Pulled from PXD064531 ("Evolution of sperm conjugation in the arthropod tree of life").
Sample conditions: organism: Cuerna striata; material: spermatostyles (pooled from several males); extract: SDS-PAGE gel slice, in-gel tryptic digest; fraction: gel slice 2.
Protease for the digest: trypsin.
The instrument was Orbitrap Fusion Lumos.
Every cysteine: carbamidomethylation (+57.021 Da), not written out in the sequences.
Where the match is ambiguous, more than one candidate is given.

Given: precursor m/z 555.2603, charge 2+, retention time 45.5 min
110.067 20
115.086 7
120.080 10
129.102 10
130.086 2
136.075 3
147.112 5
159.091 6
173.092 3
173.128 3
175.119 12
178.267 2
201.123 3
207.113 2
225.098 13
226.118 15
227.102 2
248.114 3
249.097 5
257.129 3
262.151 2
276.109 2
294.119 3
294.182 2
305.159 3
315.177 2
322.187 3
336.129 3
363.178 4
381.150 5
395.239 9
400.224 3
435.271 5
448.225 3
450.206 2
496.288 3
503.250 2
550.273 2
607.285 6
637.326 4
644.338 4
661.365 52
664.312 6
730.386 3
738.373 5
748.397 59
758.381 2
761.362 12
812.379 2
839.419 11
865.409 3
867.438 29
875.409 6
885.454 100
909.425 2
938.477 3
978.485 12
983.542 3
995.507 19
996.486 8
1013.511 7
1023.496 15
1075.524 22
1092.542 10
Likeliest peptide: FSGGPGGGGGGFR (confidence 0.90)
Modified residues: none
Calculated monoisotopic mass: 1108.5050 Da
Error: +0.9 ppm
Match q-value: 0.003
From protein: RRM domain-containing protein (g.10195, A0A1B6GT52)
Observed mass: 1108.506 Da
Residues whose order the peaks leave open: F1-S2
Ions assigned:
m/z 120.080: immonium F
m/z 175.119: y1
m/z 207.113: a2
m/z 305.159: y2-17
m/z 322.187: y2
m/z 550.273: y6
m/z 607.285: y7
m/z 664.312: y8
m/z 761.362: y9
m/z 875.409: y11